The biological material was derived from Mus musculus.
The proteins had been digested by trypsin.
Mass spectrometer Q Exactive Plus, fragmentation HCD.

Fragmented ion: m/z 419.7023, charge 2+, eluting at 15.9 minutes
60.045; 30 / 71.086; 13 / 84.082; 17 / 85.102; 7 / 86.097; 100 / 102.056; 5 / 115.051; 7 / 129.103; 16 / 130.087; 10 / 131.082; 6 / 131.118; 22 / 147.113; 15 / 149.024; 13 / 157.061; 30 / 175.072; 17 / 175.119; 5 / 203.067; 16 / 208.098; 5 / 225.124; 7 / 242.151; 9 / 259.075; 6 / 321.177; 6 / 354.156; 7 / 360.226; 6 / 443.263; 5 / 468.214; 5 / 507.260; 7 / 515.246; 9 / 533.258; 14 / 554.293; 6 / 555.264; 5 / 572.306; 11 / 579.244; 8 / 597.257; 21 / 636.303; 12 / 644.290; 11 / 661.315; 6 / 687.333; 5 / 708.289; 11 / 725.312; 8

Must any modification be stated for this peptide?
Yes, the peptide bears oxidation on M4.

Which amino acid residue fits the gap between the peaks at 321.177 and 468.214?
With a residue mass of 147.035, methionine (M) with oxidation matches the gap of 147.037.

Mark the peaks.
- y1, 147.113
- y3, 321.177
- y4, 468.214
- y5, 597.257
- y6, 725.312
- b2, 242.151
- y1-H2O, 129.103
- y1-NH3, 130.087
- y5-CH4SO, 533.258
- y5-H2O, 579.244
- y6-CH4SO, 661.315
- y6-NH3, 708.289
- y6-H2O++, 354.156
- b2-NH3, 225.124
- int. SS-H2O, 157.061
- int. SS, 175.072
- immonium S, 60.045
- immonium K-NH3, 84.082
- immonium L/I, 86.097
- immonium E, 102.056

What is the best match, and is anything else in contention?
LQEM[Oxidation]SSK 0.99

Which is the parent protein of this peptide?
Fatty acid synthase (Fasn, P19096), residues 2181 to 2187.

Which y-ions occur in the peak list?
y1, y3, y4, y5 and y6.

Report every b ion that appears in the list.
b2.